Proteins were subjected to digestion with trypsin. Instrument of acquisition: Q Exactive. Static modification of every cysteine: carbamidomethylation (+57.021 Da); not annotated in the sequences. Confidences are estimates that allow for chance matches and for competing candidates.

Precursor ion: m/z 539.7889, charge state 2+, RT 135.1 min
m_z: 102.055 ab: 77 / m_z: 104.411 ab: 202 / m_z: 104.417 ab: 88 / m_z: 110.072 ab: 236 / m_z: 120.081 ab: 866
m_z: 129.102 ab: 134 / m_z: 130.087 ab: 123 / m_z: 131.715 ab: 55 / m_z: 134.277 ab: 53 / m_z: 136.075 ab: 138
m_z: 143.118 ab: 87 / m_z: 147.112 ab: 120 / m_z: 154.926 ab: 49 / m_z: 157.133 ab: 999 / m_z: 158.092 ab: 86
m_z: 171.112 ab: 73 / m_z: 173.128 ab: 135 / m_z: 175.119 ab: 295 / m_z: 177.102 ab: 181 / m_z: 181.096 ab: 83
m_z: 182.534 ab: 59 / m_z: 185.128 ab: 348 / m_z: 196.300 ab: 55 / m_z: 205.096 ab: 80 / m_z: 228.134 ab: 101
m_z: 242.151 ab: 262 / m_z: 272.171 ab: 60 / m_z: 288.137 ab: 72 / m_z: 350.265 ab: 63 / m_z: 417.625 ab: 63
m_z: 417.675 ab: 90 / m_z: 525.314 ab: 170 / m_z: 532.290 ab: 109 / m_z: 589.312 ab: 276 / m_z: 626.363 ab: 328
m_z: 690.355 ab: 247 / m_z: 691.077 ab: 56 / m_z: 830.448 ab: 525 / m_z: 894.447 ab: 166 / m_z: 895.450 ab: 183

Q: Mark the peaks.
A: {"y1": 175.119, "y4": 532.290, "y5": 589.312, "y6": 690.355, "y8": 894.447, "b2": 185.128, "b3": 242.151, "y1-NH3": 158.092, "y5-CH4SO": 525.314, "y6-CH4SO": 626.363, "y8-CH4SO": 830.448, "a2": 157.133, "internal-LG-CO": 143.118, "internal-LG": 171.112, "internal-GF-CO": 177.102, "internal-GF": 205.096, "imm(F)": 120.081, "y8 isotope": 895.450}

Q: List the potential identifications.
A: ALGFTGPM[+15.9949]LR [99%]